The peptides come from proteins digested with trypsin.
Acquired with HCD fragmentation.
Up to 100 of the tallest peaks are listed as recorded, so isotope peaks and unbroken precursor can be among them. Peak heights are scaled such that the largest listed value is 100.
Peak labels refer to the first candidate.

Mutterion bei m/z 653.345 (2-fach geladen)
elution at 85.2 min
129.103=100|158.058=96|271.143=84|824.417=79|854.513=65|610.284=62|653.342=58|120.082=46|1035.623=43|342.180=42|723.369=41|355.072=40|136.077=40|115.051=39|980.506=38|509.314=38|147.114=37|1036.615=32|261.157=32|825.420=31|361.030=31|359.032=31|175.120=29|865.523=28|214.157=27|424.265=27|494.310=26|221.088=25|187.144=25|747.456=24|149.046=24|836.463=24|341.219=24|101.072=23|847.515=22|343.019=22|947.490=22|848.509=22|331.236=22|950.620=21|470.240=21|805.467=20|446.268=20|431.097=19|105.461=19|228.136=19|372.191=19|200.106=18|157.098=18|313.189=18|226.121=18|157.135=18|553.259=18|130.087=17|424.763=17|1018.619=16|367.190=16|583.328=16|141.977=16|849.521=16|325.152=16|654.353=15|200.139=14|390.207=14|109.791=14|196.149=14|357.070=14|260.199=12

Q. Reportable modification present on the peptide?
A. Modified: yes (carbamylation on the N-terminus).

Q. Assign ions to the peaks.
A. y1 = 147.114; y2 = 261.157; y3 = 390.207; y4 = 553.259; y5 = 610.284; y6 = 723.369; y7 = 836.463; b1 = 158.058; b2 = 271.143; b3 = 342.180; b4 = 470.240; b5 = 583.328; y1-H2O = 129.103; y1-NH3 = 130.087; y3-H2O = 372.191; y8-NH3 = 947.490; b3-NH3 = 325.152; internal LAQ = 313.189; imm Q = 101.072; imm Y = 136.077

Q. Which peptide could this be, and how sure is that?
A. (+43.01)-NLAQLLGYENK
ID confidence: fairly confident, 90%
Other candidates: none found

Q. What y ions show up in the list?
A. y1, y2, y3, y4, y5, y6 and y7.

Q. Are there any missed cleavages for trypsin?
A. It has none.

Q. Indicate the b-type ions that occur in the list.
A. b1, b2, b3, b4 and b5.